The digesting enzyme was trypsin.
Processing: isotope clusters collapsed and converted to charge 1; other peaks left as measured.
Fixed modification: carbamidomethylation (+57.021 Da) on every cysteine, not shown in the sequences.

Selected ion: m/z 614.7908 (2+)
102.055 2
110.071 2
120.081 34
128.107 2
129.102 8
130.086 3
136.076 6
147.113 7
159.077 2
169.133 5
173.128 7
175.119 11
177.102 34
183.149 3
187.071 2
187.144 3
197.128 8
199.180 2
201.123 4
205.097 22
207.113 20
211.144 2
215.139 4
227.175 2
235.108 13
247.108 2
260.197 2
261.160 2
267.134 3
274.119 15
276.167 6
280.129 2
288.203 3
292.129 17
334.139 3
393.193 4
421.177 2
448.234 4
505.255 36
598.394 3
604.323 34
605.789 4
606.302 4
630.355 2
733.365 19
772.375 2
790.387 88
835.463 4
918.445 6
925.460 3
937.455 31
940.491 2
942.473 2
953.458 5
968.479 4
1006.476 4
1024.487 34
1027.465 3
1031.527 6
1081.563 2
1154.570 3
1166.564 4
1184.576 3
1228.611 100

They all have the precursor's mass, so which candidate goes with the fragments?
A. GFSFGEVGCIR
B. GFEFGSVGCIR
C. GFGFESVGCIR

A, GFSFGEVGCIR. Matched b and y ions: 11 for A, 8 for B and 7 for C.

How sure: 99%
Peaks accounted for: 175.12 is y1; 288.20 is y2; 448.23 is y3; 505.26 is y4; 604.32 is y5; 733.37 is y6; 790.39 is y7; 937.46 is y8; 1024.49 is y9; 205.10 is b2; 292.13 is b3; 772.38 is y7-18; 1006.48 is y9-18; 274.12 is b3-18; 177.10 is a2; 605.79 is prec-18^2+; 159.08 is int GE-28; 187.07 is int GE; 207.11 is int FS-28; 235.11 is int FS; 334.14 is int FGE; 102.06 is imm E; 120.08 is imm F